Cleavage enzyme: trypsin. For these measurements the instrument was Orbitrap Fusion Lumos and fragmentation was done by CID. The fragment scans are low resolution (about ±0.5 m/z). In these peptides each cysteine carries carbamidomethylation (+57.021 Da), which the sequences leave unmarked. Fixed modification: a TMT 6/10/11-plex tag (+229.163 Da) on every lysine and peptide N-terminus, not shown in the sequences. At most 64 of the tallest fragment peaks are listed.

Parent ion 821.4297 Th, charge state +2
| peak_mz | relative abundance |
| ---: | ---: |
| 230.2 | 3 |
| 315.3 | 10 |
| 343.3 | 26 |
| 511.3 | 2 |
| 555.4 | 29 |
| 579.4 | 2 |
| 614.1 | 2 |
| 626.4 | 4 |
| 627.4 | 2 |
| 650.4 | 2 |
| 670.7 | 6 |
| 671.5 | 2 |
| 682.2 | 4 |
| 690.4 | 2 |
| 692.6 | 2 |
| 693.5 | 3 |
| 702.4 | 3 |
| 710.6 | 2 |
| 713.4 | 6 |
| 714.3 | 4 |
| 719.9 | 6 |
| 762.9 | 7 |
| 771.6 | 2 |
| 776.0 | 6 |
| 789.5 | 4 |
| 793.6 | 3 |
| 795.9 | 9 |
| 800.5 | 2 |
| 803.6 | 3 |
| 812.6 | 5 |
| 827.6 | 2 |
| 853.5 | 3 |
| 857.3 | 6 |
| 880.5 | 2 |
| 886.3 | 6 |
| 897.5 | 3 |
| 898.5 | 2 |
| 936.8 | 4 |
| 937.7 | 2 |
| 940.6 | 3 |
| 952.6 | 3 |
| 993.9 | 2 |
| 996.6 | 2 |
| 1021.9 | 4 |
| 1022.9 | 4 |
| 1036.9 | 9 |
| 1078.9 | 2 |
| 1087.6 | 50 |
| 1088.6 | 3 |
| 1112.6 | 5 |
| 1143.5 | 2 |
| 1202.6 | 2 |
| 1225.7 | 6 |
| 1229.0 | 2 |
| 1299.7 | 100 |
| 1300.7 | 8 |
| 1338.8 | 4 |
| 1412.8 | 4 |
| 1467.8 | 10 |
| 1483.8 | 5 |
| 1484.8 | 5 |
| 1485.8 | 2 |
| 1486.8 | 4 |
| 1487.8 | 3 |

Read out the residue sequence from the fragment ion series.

The 2+ precursor at m/z 821.4297 corresponds to a neutral mass of 1640.845 Da.

Reading the y ions from the C-terminus, with water plus a proton (19.018) as the start:
y ion 690.4: +671.4 = an unresolved gap
y ion 853.5: +163.1 = Y
y ion 940.6: +87.1 = S
y ion 1087.6: +147.0 = F
y ion 1202.6: +115.0 = D
y ion 1299.7: +97.1 = P
From the final y ion to the whole peptide (MH+): 342.2 = L/I with the terminal +229.16

b ions, from the N-terminus, starting at a proton (1.007):
b1 343.3: +342.3 = L/I with the terminal +229.16
b3 555.4: +212.1 = possibly D + P, or L/I + V (order not shown)
b4 702.4: +147.0 = F
b5 789.5: +87.1 = S
b6 952.6: +163.1 = Y
b7 1112.6: +160.0 = C(+57.02)
b8 1225.7: +113.1 = L/I
b9 1338.8: +113.1 = L/I
b10 1467.8: +129.0 = E
Subtracting water and the last b ion from MH+: 156.0 = R

The matched sequence, LPDFSYCILER, has a theoretical mass of 1640.844 Da. Caveat: nothing in these steps tells L from I.

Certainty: 0.99
Peak annotations: 315.3 (a1); 343.3 (b1); 555.4 (b3); 690.4 (y5); 702.4 (b4); 771.6 (b5-H2O); 789.5 (b5); 812.6 (p-H2O++); 853.5 (y6); 940.6 (y7); 952.6 (b6); 1087.6 (y8); 1088.6 (y8 isotope); 1112.6 (b7); 1202.6 (y9); 1225.7 (b8); 1299.7 (y10); 1300.7 (y10 isotope); 1338.8 (b9); 1467.8 (b10)